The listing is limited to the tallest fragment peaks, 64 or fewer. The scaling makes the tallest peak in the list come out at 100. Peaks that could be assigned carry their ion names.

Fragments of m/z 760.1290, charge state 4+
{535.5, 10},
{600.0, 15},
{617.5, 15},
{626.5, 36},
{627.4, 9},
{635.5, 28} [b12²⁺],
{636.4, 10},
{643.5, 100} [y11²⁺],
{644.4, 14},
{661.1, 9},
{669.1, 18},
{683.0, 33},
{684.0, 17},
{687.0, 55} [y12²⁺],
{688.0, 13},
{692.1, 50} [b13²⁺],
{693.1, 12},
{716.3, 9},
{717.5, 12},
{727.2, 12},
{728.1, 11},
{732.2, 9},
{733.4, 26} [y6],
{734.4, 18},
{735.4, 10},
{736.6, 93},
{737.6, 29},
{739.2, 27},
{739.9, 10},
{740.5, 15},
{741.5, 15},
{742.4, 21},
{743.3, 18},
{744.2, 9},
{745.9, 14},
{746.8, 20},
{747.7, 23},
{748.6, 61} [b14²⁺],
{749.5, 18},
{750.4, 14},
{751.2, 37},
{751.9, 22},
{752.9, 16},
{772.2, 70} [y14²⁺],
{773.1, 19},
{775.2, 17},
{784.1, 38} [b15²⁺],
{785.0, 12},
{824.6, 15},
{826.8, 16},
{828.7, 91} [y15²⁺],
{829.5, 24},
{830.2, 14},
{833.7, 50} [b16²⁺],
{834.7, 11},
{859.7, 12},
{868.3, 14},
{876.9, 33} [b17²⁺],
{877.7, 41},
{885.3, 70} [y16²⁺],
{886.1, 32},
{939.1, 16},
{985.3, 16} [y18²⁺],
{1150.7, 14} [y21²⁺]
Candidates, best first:
- SHPSESLDTDSLLIAVSSQHTVNTELEK (90%)
Modifications: none
Elemental formula: C128H209N35O50
Precursor mass error: -0.6 ppm
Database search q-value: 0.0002
Source protein: Histone-lysine N-methyltransferase 2C (KMT2C, Q8NEZ4)
Position in protein: 590-617
Species: Homo sapiens
Precursor neutral mass: 3036.487 Da
Order taken from the database: S1-L7, D8-D10, S11-L12, S18-V22, N23-K28

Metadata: Source species: Homo sapiens. Sample conditions: material: breast cancer cell line chromatin; extract: chromatin immunoprecipitation (RIME). Cleaved with trypsin. Instrument: LTQ Orbitrap Velos, CID. MS2 resolution: low (0.5 m/z tolerance).